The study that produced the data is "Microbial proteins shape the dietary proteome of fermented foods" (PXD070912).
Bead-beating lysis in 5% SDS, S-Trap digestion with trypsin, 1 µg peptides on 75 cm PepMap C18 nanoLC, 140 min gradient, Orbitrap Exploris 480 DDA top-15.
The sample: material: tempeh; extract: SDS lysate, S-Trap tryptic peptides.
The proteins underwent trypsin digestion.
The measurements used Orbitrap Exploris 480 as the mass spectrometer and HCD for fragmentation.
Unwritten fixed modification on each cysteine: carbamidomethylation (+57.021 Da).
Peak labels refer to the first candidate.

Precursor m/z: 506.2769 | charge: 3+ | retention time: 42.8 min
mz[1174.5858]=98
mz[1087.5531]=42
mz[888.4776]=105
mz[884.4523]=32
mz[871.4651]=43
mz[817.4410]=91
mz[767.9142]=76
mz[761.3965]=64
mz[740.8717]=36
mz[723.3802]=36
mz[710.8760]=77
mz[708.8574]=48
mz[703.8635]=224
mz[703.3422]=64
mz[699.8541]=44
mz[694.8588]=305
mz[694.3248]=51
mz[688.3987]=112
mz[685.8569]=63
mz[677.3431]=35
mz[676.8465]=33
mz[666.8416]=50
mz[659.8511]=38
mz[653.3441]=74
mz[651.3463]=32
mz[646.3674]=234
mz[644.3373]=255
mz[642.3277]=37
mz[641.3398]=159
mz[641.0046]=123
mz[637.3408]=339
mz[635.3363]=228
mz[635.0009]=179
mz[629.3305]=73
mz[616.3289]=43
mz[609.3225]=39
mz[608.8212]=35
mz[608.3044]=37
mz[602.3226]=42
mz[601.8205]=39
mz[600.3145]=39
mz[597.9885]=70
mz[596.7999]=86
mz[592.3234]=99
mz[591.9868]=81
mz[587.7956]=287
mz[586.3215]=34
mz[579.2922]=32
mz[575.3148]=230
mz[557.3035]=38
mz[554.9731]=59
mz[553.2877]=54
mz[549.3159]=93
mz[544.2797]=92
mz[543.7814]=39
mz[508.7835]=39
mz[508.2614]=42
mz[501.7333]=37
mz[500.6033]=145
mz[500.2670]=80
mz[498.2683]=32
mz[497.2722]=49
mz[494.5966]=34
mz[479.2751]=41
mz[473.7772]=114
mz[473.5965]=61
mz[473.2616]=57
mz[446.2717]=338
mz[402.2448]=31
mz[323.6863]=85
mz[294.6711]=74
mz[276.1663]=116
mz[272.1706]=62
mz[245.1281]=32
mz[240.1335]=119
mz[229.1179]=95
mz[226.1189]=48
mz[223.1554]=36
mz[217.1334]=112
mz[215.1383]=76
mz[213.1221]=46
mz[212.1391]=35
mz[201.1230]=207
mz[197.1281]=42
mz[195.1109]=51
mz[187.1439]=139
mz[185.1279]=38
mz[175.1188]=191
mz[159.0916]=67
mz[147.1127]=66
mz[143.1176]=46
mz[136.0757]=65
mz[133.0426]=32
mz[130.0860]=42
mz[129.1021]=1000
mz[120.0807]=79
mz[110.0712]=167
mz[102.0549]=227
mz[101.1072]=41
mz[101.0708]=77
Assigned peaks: none made
Leading candidate: no peptide assigned
Precursor neutral mass: 1515.809 Da